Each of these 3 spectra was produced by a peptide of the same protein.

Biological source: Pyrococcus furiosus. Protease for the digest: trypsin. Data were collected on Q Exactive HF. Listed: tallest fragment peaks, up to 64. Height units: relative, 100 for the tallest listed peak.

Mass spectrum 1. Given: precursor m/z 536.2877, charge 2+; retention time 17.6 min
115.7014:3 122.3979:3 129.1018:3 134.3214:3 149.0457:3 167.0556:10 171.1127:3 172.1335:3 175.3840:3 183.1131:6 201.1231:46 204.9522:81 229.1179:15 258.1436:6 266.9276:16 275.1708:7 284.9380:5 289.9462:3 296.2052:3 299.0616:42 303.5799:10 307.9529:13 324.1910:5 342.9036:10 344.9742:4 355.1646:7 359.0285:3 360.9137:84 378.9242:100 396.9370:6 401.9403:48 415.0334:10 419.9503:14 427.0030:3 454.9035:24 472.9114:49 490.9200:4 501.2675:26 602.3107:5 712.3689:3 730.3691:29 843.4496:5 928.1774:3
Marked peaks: 275.1708 [y2 +QK] | 501.2675 [y4 +PE] | 602.3107 [y5 +T] | 730.3691 [y7 +GA] | 843.4496 [y8 +I] | 229.1179 [b2 +EV] | 129.1018 [y1-H2O] | 258.1436 [y2-NH3] | 712.3689 [y7-H2O] | 324.1910 [b3-H2O] | 201.1231 [a2]
ID: EVIGATPEQK
Est. probability: 99%
Alternative assignments: nothing close

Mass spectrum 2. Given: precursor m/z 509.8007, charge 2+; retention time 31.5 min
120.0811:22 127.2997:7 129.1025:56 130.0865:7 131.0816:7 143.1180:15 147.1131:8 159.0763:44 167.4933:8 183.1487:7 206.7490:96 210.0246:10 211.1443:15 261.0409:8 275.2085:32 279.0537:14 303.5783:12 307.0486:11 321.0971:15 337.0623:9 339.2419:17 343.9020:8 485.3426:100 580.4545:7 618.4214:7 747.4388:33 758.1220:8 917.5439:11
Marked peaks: 147.1131 [y1 +K] | 275.2085 [y2 +K] | 485.3426 [y4 +PL] | 747.4388 [y6 +FD] | 917.5439 [y8 +GL] | 159.0763 [b2 +TG] | 129.1025 [y1-H2O] | 130.0865 [y1-NH3] | 131.0816 [a2] | 183.1487 [int PL-CO] | 211.1443 [int PL] | 120.0811 [imm. F]
ID: TGLFDPLKK
Est. probability: 99%
Alternative assignments: nothing close

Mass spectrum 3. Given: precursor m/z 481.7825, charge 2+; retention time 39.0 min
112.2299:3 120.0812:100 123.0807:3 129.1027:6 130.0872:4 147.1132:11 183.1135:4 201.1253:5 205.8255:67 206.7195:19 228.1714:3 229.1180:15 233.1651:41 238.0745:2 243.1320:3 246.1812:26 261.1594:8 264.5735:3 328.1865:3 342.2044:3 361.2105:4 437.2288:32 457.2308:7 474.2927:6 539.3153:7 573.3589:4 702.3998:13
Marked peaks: 147.1132 [y1 +K] | 246.1812 [y2 +V] | 361.2105 [y3 +D] | 474.2927 [y4 +L] | 573.3589 [y5 +V] | 702.3998 [y6 +E] | 261.1594 [b2 +FL] | 129.1027 [y1-H2O] | 130.0872 [y1-NH3] | 228.1714 [y2-H2O] | 233.1651 [a2] | 201.1253 [int EV-CO] | 229.1180 [int EV] | 243.1320 [int LE] | 328.1865 [int VLD] | 342.2044 [int LEV] | 457.2308 [int EVLD] | 120.0812 [imm. F]
ID: FLEVLDVK
Est. probability: 99%
Alternative assignments: nothing close

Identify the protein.
Pyridoxal 5'-phosphate synthase subunit PdxT (pdxT, Q8TH23).

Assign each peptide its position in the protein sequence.
TGLFDPLKK (65-73), EVIGATPEQK (94-103), FLEVLDVK (104-111).

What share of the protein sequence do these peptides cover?
The covered part amounts to 27 of 197 residues (14%).